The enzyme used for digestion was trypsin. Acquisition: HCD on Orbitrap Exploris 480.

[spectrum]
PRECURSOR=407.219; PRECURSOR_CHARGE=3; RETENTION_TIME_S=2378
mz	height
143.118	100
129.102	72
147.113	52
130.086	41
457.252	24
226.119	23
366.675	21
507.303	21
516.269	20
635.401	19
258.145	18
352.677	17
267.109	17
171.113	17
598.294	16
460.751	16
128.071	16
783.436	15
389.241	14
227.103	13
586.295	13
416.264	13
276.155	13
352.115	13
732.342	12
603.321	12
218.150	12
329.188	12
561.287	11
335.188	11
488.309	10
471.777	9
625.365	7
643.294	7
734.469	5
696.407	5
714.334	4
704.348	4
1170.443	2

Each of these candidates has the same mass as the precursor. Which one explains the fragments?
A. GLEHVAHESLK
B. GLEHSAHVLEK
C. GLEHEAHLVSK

Answer: B, GLEHSAHVLEK. In terms of matched b and y ions, the counts are 4 for A, 11 for B and 4 for C.

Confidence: firm
Marked peaks:
147.113: y1
276.155: y2
389.241: y3
488.309: y4
625.365: y5
696.407: y6
783.436: y7
460.751: y8^2+
171.113: b2
732.342: b7
366.675: b7^2+
129.102: y1-18
130.086: y1-17
258.145: y2-18
516.269: y9-18^2+
714.334: b7-18
143.118: a2
704.348: a7
267.109: internal EH